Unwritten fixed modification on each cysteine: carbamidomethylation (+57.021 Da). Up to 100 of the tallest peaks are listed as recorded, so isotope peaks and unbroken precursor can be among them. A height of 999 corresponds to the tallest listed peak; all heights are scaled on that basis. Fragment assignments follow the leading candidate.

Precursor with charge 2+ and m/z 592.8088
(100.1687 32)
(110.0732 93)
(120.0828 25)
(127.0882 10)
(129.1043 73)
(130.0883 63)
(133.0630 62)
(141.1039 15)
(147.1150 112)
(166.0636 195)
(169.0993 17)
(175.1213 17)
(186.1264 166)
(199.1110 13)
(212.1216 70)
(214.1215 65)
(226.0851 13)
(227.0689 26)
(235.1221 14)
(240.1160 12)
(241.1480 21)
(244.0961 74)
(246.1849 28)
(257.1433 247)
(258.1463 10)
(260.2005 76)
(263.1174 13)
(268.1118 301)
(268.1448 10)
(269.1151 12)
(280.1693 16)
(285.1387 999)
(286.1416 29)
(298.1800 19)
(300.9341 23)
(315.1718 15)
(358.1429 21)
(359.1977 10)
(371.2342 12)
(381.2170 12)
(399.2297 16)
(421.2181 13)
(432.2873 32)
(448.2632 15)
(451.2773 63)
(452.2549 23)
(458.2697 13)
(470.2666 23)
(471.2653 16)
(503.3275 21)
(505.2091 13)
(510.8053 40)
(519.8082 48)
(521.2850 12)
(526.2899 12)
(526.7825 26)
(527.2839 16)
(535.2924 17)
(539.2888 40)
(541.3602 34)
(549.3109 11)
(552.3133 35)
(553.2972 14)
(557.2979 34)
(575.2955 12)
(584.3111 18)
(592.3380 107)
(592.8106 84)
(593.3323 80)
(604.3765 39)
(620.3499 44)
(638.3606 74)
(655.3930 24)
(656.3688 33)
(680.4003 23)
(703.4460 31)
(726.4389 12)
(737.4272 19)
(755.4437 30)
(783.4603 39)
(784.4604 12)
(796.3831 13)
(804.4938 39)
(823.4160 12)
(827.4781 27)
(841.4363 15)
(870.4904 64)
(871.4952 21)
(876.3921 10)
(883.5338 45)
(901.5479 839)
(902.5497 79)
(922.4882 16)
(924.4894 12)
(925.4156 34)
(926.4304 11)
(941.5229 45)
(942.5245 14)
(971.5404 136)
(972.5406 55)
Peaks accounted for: 120.0828 Imm-F, 129.1043 y1-H2O, 130.0883 y1-NH3, 147.1150 y1, 226.0851 b2-H2O, 227.0689 b2-NH3, 244.0961 b2, 260.2005 y2, 268.1448 y4-NH3 2+, 358.1429 b3, 371.2342 y3-H2O, 505.2091 b4, 526.2899 y8-H2O 2+, 526.7825 y8-NH3 2+, 527.2839 y8-NH3 2+ isotope, 535.2924 y8 2+, 552.3133 y4, 592.8106 precursor 2+, 680.4003 y5, 796.3831 b6, 827.4781 y6, 924.4894 y7-NH3, 925.4156 b7, 941.5229 y7, 942.5245 y7 isotope
Candidate: DQNFKYEIK
Confidence: 0.90
Mods: none; Calculated mass: 1183.5873 Da; Precursor error: +13.2 ppm; Share of listed intensity explained: 15%; Bonds covered: 8 of 8; Protein: Glutamine ABC transporter substrate-binding protein GlnH (BTBSAS_90038, A0A1D2L6T5); Protein positions: 304-312; Precursor neutral mass: 1183.603 Da; Residues the ladder does not order: none
Another precursor seems to contribute: FHPTVTASVVK [z=2] - 246.1849 y2, 285.1387 b2, 432.2873 y4, 503.3275 y5, 604.3765 y6, 703.4460 y7, 804.4938 y8, 841.4363 b8, 901.5479 y9

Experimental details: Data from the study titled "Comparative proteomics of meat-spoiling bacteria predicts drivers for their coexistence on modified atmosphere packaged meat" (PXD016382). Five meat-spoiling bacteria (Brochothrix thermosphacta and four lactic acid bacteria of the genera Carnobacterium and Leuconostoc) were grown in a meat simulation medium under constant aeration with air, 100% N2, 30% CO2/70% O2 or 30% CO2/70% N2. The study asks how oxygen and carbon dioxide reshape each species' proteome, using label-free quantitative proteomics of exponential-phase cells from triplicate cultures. Sample details: material: bacterial cells; medium: meat simulation medium; time: exponential growth phase. Proteins were cut into peptides with trypsin. Acquisition: HCD on Q Exactive HF-X.